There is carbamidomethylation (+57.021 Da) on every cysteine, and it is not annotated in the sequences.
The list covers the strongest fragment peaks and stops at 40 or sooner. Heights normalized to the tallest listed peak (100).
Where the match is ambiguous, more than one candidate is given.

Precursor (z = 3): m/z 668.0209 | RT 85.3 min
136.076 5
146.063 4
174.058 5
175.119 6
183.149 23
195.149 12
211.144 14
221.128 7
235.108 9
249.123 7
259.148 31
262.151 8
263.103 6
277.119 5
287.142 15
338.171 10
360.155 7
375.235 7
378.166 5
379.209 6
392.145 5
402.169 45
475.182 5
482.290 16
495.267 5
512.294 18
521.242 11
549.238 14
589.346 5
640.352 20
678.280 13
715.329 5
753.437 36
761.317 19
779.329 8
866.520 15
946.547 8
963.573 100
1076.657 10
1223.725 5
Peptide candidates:
#1 (ac)-MLDFETFLPILQHISR	99%
PTMs: acetylation on the N-terminus; Formula: C93H144N22O25S; Intensity explained: 93%; Cleavages seen: 15 of 15; Taxon: Homo sapiens; Precursor neutral mass: 2001.041 Da; Order not fixed by the main ion series: none
Peak assignments:
mz,ion
963.573,y8
402.169,b3
753.437,y6
259.148,a2
183.149,internal LP-CO
640.352,y5
761.317,b6-H2O
512.294,y4
482.290,y8++
287.142,b2
866.520,y7
549.238,b4
211.144,internal LP
678.280,b5
521.242,a4
1076.657,y9
235.108,internal DF-CO
262.151,y2
946.547,y8-NH3
779.329,b6
360.155,internal FET-H2O
375.235,y3
249.123,internal TF
221.128,internal TF-CO
175.119,y1
263.103,internal DF
379.209,internal LQH
589.346,internal PILQH
495.267,y4-NH3
277.119,internal FE
378.166,internal FET
174.058,b1
1223.725,y10
392.145,internal DFE
146.063,a1

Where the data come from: The analysed material came from Homo sapiens. Recorded for this sample: clinical group: histologically normal; time: fetal; material: heart; extract: SDS-PAGE gel protein fractionation; method: gel fractionation, LTQ Orbitrap Velos; fraction: 20. The protease here was trypsin. Precursors were fragmented using HCD.